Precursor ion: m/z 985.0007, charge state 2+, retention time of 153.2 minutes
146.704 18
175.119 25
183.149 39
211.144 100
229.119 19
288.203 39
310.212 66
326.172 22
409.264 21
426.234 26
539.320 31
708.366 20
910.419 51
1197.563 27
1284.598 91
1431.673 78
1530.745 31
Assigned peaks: 175.119: y1 +R; 288.203: y2 +I; 708.366: y6; 910.419: y8 +SD; 1197.563: y11 +SSI; 1284.598: y12 +S; 1431.673: y13 +F; 1530.745: y14 +V; 229.119: b2 +DI; 326.172: b3 +P; 183.149: IP-CO internal; 211.144: IP internal; 310.212: PLV internal
Assignment: DIPLVFSSSISDAFSDIR (0.99)
Modified residues: none
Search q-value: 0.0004

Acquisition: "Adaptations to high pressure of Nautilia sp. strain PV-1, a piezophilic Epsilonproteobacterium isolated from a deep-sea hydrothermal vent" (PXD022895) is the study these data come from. Origin (species): Nautilia sp. PV-1. The study examines how hydrostatic pressure affects protein expression in a piezophilic, thermophilic, chemolithoautotrophic deep-sea vent bacterium. Cells were grown in a high-pressure continuous culture at high pressure (20 MPa) and low pressure, and in low-pressure batch culture, and compared by label-free spectral-counting proteomics with two biological and two technical replicates. enzyme=trypsin. The instrument was Q Exactive HF.